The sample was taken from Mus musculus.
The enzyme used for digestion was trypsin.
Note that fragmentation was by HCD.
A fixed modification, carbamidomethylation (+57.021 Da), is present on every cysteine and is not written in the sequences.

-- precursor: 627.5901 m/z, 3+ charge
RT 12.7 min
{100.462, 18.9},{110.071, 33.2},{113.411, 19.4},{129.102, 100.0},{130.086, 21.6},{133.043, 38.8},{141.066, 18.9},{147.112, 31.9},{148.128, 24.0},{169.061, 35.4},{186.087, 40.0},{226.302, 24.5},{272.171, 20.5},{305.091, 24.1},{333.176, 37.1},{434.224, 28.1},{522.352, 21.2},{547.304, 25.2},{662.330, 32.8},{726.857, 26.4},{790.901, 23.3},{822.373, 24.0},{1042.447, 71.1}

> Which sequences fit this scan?
ANCGSPDHGYCDLTGEK - 99%

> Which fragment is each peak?
y1-H2O 129.10; y9 1042.45; b2 186.09; imm. C(cam) 133.04; y3 333.18; b2-NH3 169.06; imm. H 110.07; y6 662.33; y1 147.11; y4 434.22; y5 547.30; internal-CGS 305.09; y7 822.37; y1-NH3 130.09

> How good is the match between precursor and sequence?
The calculated m/z equals 627.5894; accordingly, the error equals +1.0 ppm.